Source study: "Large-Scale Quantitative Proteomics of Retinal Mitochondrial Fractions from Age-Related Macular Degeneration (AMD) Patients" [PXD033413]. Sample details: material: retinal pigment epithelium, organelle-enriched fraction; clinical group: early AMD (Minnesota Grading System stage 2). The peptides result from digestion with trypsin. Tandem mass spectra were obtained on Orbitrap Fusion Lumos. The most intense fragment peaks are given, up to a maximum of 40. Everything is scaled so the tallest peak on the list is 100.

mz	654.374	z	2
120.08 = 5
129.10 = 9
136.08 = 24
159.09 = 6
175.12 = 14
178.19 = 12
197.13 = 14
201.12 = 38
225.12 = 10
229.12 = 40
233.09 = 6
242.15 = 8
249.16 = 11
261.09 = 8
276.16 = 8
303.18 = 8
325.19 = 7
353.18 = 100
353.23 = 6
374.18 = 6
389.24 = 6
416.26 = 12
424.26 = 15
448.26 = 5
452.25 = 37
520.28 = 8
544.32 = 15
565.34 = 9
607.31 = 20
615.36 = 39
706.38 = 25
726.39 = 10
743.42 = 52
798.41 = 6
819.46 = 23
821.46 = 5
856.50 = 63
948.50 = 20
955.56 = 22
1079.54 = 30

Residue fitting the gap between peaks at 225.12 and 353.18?
The interval measures 128.06 and matches glutamine (Q), residue mass 128.06.

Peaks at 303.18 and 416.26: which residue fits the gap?
Observed difference: 113.08. Matching residue: leucine or isoleucine (L/I). Residue mass: 113.08.

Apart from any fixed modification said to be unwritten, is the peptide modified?
Yep: cyclisation to pyroglutamate on the N-terminus.

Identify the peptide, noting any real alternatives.
(pyro)-QIQVLQAQLQR
Est. probability: 0.99

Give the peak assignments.
175.12 y1; 303.18 y2; 416.26 y3; 544.32 y4; 615.36 y5; 743.42 y6; 856.50 y7; 955.56 y8; 225.12 b2; 353.18 b3; 452.25 b4; 565.34 b5; 726.39 y6-NH3; 197.13 a2; 325.19 a3; 424.26 a4; 242.15 internal-IQ

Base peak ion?
Peak m/z 353.18 -> b3: the first 3 residues (QIQ), charge 1+.

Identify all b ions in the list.
b2, b3, b4 and b5.